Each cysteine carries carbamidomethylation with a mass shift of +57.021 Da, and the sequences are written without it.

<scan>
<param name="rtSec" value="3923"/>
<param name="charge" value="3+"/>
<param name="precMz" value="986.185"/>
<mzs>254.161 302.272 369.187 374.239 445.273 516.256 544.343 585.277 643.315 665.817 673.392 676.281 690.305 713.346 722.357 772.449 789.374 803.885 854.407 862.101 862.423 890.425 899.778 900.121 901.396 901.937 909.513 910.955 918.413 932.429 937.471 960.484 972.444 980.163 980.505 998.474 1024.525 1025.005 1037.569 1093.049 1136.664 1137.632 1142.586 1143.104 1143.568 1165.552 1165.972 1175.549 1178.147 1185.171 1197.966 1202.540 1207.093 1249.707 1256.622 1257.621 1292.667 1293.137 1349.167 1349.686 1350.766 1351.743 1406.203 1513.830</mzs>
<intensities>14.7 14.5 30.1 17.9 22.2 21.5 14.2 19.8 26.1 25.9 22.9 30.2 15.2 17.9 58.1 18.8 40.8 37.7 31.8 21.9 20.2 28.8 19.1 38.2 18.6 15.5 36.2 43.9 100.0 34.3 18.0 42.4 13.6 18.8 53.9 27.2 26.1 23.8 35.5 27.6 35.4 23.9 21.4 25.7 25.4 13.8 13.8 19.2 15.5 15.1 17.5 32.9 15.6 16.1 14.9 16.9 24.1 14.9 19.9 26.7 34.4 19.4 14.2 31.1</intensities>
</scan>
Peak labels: {"374.239": "y3 +NIK", "445.273": "y4 +A", "544.343": "y5 +V", "673.392": "y6 +E", "772.449": "y7 +V", "909.513": "y8 +H", "1037.569": "y9 +Q", "1136.664": "y10 +V", "1249.707": "y11 +L", "1350.766": "y12 +T", "1513.830": "y13 +Y", "643.315": "b5", "901.396": "b7 +EE", "972.444": "b8 +A", "1202.540": "b10 +TE", "665.817": "b11^2 +K", "722.357": "b12^2 +L", "803.885": "b13^2 +Y", "854.407": "b14^2 +T", "910.955": "b15^2 +L", "960.484": "b16^2 +V", "1024.525": "b17^2 +Q", "1093.049": "b18^2 +H", "1142.586": "b19^2 +V", "1207.093": "b20^2 +E", "1256.622": "b21^2 +V", "1349.167": "b23^2 +AN", "1406.203": "y24-NH3^2", "713.346": "b12-H2O^2", "901.937": "b15-H2O^2", "980.163": "parent-H2O^3", "980.505": "parent-NH3^3"}
Plausible peptides:
  KRNEDEEATEKLYTLVQHVEVANIK (confidence 0.99)
Chemical formula: C128H210N36O44
Calculated mass: 2955.5302 Da
Explained intensity: 52%
Bonds covered: 17 of 24
Observed mass: 2955.533 Da

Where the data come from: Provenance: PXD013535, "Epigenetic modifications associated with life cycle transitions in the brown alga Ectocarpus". The sample under study is from Ectocarpus siliculosus. The sample: strain: Ec32; material: histones from isolated nuclei; extract: acid-extracted histones, SDS-PAGE gel band, protease digest. Proteolysis: trypsin. Fragmentation: HCD; instrument: Q Exactive HF-X.